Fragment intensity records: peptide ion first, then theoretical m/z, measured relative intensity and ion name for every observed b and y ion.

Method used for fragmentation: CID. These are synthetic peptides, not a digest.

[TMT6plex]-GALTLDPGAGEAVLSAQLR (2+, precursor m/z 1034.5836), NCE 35
358.229, 3 <b2>
471.313, 6 <b3>
572.361, 7 <b4>
574.331, 1 <y5>
685.445, 5 <b5>
687.415, 2 <y6>
799.431, 5 <y16^2+>
800.472, 89 <b6>
857.520, 5 <y8>
954.546, 1 <b8>
1043.584, 2 <y10>
1114.621, 2 <y11>
1171.643, 1 <y12>
1211.647, 2 <b11>
1268.696, 100 <y13>
1381.752, 1 <b13>
1383.723, 5 <y14>
1496.807, 2 <y15>
1597.854, 2 <y16>

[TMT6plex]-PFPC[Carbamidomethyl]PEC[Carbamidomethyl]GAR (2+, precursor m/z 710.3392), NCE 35
303.178, 2 <y3>
327.223, 1 <b1>
463.208, 33 <y4>
473.697, 4 <y8^2+>
474.291, 49 <b2>
571.344, 2 <b3>
689.304, 19 <y6>
731.375, 27 <b4>
849.334, 5 <y7>
946.387, 100 <y8>
957.470, 39 <b6>
1093.455, 13 <y9>
1117.501, 7 <b7>
1174.522, 5 <b8>
1245.559, 13 <b9>

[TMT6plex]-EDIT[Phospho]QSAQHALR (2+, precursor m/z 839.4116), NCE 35
288.203, 2 <y2>
359.240, 11 <y3>
455.746, 1 <y8^2+>
474.240, 38 <b2>
496.299, 10 <y4>
546.253, 2 <y9^2+>
587.324, 12 <b3>
602.795, 5 <y10^2+>
624.358, 9 <y5>
660.309, 14 <y11^2+>
695.395, 100 <y6>
752.356, 85 <b11^2+>
768.338, 11 <b4>
782.427, 19 <y7>
896.396, 3 <b5>
910.485, 29 <y8>
983.428, 2 <b6>
1054.466, 1 <b7>
1091.499, 7 <y9>
1182.524, 4 <b8>
1204.583, 11 <y10>
1319.610, 7 <y11>
1390.620, 3 <b10>
1503.704, 20 <b11>